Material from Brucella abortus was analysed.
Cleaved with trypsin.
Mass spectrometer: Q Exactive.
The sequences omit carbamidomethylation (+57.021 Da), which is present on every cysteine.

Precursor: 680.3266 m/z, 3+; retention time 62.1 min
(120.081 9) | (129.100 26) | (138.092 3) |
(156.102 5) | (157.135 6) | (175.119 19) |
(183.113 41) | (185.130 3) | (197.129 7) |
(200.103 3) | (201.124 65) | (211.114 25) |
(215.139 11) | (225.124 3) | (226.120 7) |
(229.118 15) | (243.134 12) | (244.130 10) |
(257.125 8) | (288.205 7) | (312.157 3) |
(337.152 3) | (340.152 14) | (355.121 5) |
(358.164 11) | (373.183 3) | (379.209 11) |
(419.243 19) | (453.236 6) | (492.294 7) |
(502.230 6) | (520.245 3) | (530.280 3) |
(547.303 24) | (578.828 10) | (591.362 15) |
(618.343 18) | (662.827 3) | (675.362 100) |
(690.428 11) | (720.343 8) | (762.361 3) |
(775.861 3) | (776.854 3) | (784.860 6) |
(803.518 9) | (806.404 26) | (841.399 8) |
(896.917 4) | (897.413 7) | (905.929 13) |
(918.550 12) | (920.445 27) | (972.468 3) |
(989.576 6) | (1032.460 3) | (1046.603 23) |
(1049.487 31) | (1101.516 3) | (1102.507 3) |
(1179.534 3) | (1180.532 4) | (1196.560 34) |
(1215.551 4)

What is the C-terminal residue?
Arginine (R)

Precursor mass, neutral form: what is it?
Subtract 1.00728 from the m/z and multiply the result by 3: 2037.958 Da.

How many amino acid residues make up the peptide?
Length: 17 residues.

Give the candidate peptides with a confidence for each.
EVELEDKFENMGAQMLR
Confidence: 99%

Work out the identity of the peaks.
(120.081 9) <immonium F> | (129.100 26) <?> | (138.092 3) <?> |
(156.102 5) <?> | (157.135 6) <?> | (175.119 19) <y1> |
(183.113 41) <?> | (185.130 3) <?> | (197.129 7) <?> |
(200.103 3) <int AQ> | (201.124 65) <a2> | (211.114 25) <?> |
(215.139 11) <int EL-28> | (225.124 3) <int EL-18> | (226.120 7) <?> |
(229.118 15) <b2> | (243.134 12) <int EL> | (244.130 10) <int DK> |
(257.125 8) <int GAQ> | (288.205 7) <y2> | (312.157 3) <?> |
(337.152 3) <?> | (340.152 14) <b3-18> | (355.121 5) <?> |
(358.164 11) <b3> | (373.183 3) <?> | (379.209 11) <?> |
(419.243 19) <y3> | (453.236 6) <b4-18> | (492.294 7) <?> |
(502.230 6) <?> | (520.245 3) <int EDKF> | (530.280 3) <y4-17> |
(547.303 24) <y4> | (578.828 10) <?> | (591.362 15) <?> |
(618.343 18) <y5> | (662.827 3) <y11^2> | (675.362 100) <y6> |
(690.428 11) <?> | (720.343 8) <y12^2> | (762.361 3) <?> |
(775.861 3) <y13-18^2> | (776.854 3) <?> | (784.860 6) <y13^2> |
(803.518 9) <?> | (806.404 26) <y7> | (841.399 8) <y14^2> |
(896.917 4) <y15-18^2> | (897.413 7) <y15-17^2> | (905.929 13) <y15^2> |
(918.550 12) <?> | (920.445 27) <y8> | (972.468 3) <b8-18> |
(989.576 6) <?> | (1032.460 3) <y9-17> | (1046.603 23) <?> |
(1049.487 31) <y9> | (1101.516 3) <b9-18> | (1102.507 3) <b9-17> |
(1179.534 3) <y10-17> | (1180.532 4) <y10-17 13C> | (1196.560 34) <y10> |
(1215.551 4) <b10-18>

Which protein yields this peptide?
Chaperonin GroEL (groEL, P0CB35), residues 59 to 75.

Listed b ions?
b2 and b3.